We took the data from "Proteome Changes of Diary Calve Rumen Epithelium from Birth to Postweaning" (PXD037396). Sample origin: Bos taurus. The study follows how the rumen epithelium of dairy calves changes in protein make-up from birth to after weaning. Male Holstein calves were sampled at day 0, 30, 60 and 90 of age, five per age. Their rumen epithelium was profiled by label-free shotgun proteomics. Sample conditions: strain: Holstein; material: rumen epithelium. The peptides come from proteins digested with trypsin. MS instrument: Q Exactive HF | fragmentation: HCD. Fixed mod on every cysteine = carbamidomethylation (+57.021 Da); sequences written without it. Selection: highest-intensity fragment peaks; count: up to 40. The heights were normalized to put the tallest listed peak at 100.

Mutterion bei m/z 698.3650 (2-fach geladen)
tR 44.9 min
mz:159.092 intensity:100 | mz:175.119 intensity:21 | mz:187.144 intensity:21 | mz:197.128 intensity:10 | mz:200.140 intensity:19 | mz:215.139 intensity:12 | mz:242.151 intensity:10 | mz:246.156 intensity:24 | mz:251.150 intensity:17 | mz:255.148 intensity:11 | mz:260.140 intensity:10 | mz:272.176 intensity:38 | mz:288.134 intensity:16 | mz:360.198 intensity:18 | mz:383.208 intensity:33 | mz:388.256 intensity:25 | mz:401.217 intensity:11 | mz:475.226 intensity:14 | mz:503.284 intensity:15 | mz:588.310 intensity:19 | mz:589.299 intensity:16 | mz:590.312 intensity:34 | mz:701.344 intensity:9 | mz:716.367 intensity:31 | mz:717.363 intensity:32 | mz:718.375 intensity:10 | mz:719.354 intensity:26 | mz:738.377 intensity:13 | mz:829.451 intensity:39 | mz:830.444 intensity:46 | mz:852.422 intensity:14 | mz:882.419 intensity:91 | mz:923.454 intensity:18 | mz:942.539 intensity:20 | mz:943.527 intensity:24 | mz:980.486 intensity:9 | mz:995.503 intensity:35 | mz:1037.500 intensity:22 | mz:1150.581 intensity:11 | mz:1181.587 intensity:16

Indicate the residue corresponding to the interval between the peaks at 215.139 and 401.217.
They sit 186.078 apart, and that matches tryptophan (W) (residue mass 186.079).

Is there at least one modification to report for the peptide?
Yes. Present: deamidation on N8.

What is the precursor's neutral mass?
By the relation M = (m/z − 1.00728) × 2, M is 1394.715 Da.

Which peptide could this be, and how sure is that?
ITWIYESN(deam)GALK
Confidence: confident, 98%

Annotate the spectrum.
Imm-W at 159.092, a2 at 187.144, b2-H2O at 197.128, b2 at 215.139, int. GAL at 242.151, int. TW-CO at 260.140, int. TW at 288.134, b3-H2O at 383.208, y4 at 388.256, b3 at 401.217, y5 at 503.284, y6 at 590.312, y7-H2O at 701.344, y7 at 719.354, y8 at 882.419, y9 at 995.503, y10 at 1181.587

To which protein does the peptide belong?
Protein-glutamine gamma-glutamyltransferase E (TGM3, A6QP57), residues 397 to 408.

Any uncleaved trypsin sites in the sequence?
No missed cleavages.

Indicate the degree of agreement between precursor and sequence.
From the calculated m/z, 698.3614, an error of +5.2 ppm follows.

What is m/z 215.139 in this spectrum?
The ion observed at m/z 215.139 is b2. It represents the first 2 residues (IT), charge 1+.